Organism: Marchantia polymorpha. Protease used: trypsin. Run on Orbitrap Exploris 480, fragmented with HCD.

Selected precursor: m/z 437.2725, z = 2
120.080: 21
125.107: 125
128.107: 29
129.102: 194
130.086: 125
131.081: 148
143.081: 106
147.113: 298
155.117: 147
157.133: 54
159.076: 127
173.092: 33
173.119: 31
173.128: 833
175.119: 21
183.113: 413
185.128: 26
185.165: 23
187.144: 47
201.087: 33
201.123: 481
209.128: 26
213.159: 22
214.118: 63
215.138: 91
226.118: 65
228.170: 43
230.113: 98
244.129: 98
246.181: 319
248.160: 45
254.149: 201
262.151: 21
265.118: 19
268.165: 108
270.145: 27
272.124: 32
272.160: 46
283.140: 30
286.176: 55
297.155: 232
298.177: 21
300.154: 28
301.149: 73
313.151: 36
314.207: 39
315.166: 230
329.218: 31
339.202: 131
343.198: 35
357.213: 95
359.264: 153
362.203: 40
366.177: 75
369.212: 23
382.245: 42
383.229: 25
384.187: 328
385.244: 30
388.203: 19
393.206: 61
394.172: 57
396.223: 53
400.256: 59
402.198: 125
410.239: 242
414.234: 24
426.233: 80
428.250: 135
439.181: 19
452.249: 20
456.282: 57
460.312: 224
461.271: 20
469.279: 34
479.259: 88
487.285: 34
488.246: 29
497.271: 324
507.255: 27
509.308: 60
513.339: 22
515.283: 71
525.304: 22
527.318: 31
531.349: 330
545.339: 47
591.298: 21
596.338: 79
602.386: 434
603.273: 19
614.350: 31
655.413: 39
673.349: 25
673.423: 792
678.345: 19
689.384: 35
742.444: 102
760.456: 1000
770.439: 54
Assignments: 147.113 (y1 +K); 246.181 (y2 +V); 359.264 (y3 +I); 460.312 (y4 +T); 531.349 (y5 +A); 602.386 (y6 +A); 673.423 (y7 +A); 760.456 (y8 +S); 201.123 (b2 +LS); 272.160 (b3 +A); 343.198 (b4 +A); 414.234 (b5 +A); 515.283 (b6 +T); 129.102 (y1-H2O); 130.086 (y1-NH3); 228.170 (y2-H2O); 513.339 (y5-H2O); 655.413 (y7-H2O); 742.444 (y8-H2O); 183.113 (b2-H2O); 254.149 (b3-H2O); 396.223 (b5-H2O); 497.271 (b6-H2O); 173.128 (a2); 487.285 (a6); 131.081 (int SA-CO); 143.081 (int AA); 159.076 (int SA); 173.092 (int AT); 185.165 (int IV-CO); 187.144 (int TI-CO); 213.159 (int IV); 214.118 (int AAA); 215.138 (int TI); 226.118 (int AAT-H2O); 230.113 (int SAA); 244.129 (int AAT); 268.165 (int ATI-H2O); 286.176 (int ATI); 301.149 (int SAAA); 314.207 (int TIV); 315.166 (int AAAT); 357.213 (int AATI); 385.244 (int ATIV)
First choice: LSAAATIVK
How sure: very strong
Chemical formula: C39H72N10O12
Calculated mass: 872.5331 Da
Bond coverage: 8 of 8
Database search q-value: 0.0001
Observed mass: 872.530 Da